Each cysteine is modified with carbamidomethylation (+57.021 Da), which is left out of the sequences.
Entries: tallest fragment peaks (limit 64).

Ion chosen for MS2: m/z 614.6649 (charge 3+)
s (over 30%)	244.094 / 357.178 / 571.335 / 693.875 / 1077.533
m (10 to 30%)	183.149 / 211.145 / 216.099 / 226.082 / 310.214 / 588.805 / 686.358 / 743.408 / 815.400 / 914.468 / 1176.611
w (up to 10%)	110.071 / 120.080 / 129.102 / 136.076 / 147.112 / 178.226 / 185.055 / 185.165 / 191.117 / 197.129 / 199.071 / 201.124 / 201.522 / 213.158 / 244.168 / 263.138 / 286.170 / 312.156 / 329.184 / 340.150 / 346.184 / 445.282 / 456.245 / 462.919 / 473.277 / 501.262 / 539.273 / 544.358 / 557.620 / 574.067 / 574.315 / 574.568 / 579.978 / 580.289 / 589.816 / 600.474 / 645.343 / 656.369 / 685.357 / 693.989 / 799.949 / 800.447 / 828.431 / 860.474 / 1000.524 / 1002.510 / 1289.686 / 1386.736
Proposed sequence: NELVPLVYVEDPKGNR
Chance of being right: 0.99
Modified residues: none | Theoretical neutral mass: 1840.9683 Da | Intensity explained: 81% | Bond coverage: 11 of 15 | Protein's organism: Bos taurus | Order not shown by the fragments: N1-E2, P12-K13, G14-R16
Assignments: 136.076 [imm(Y)] | 183.149 [internal-PL-28] | 197.129 [internal-VP] | 211.145 [internal-PL] | 216.099 [a2] | 226.082 [b2-18] | 244.094 [b2] | 263.138 [internal-VY] | 286.170 [y5(2+)] | 310.214 [internal-LVP] | 329.184 [a3] | 340.150 [b3-17] | 346.184 [y3] | 357.178 [b3] | 456.245 [b4] | 473.277 [internal-PLVY] | 539.273 [y9(2+)] | 571.335 [y5] | 580.289 [y10-17(2+)] | 588.805 [y10(2+)] | 645.343 [y11(2+)] | 685.357 [y12-17(2+)] | 686.358 [y6] | 693.875 [y12(2+)] | 743.408 [y13(2+)] | 799.949 [y14(2+)] | 800.447 [y14(2+) M+1] | 815.400 [y7] | 914.468 [y8] | 1077.533 [y9] | 1176.611 [y10] | 1289.686 [y11] | 1386.736 [y12]

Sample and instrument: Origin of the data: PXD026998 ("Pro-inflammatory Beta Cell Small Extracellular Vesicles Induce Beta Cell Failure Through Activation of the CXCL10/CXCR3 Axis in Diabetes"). Source organism: Mus musculus. Peptides were generated by digestion with trypsin. Instrument and fragmentation method: Orbitrap Fusion Lumos, HCD.